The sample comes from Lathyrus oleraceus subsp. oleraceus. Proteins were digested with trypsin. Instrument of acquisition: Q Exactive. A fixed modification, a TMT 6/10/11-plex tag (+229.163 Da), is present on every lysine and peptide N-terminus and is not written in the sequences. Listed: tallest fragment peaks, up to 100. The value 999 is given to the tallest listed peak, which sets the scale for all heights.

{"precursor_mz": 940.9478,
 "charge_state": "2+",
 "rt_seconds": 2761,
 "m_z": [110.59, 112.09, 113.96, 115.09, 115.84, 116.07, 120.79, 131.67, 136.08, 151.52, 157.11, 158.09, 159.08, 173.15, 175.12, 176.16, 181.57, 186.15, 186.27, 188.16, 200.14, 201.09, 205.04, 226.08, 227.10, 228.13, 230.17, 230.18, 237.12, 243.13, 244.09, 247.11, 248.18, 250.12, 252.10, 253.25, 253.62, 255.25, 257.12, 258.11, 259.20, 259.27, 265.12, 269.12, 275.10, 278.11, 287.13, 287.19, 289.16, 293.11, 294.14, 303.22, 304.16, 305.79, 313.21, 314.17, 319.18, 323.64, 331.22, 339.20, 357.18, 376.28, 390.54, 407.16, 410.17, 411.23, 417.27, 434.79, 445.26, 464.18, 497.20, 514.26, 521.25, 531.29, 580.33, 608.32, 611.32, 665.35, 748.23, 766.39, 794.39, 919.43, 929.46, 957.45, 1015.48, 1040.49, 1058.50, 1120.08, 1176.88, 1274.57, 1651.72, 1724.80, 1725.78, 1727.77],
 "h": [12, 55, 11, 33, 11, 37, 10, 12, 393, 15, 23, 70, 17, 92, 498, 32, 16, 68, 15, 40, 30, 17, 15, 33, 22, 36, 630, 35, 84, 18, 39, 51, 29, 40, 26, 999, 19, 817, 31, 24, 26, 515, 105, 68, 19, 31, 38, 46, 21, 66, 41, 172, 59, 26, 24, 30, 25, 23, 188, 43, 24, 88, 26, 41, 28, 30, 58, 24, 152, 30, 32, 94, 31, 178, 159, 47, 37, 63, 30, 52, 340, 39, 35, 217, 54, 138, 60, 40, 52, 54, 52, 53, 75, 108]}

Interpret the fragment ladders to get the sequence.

The neutral mass calculated from the precursor m/z 940.9478 and charge 2+ is 1879.881 Da.

y ladder from the C-terminus, baseline water + proton = 19.018:
y1 175.12: +156.10 = R
y2 304.16: +129.04 = E
y4 531.29: +227.13 = a gap that fits A + R, or L/I + N, or Q + V (order open)
Last y -> MH+ (whole peptide): 1349.60 = an unassigned stretch

Stepping through the b ions from the N-terminus, beginning from a proton (1.007):
b1 331.22: +330.21 = T with the terminal +229.16
b2 445.26: +114.04 = N
b3 608.32: +163.06 = Y
b4 665.35: +57.03 = G
b5 794.39: +129.04 = E
b6 957.45: +163.06 = Y
b7 1058.50: +101.05 = T

From b 1058.50, y 531.29 and the neutral mass: 292.11 = a gap that fits E + Y (order open)

That gives TNYGEYT<gap 292.11><gap 227.13>ER; these steps do not settle the rest.

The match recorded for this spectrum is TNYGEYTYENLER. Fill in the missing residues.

292.11: YE, 292.106 by calculation
227.13: NL, 227.127 by calculation
Its calculated mass is 1879.879 Da, and the precursor gives 1879.881.

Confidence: secure, 99%
Ion assignments: {"112.09": "R-17 immonium", "136.08": "Y immonium", "157.11": "y1-18", "158.09": "y1-17", "175.12": "y1", "230.17": "whole tag", "287.13": "y2-17", "303.22": "a1", "304.16": "y2", "331.22": "b1", "357.18": "internal ENL", "407.16": "internal YEN", "417.27": "a2", "445.26": "b2", "464.18": "internal NYGE", "514.26": "y4-17", "531.29": "y4", "580.33": "a3", "608.32": "b3", "665.35": "b4", "766.39": "a5", "794.39": "b5", "929.46": "a6", "957.45": "b6", "1040.49": "b7-18", "1058.50": "b7"}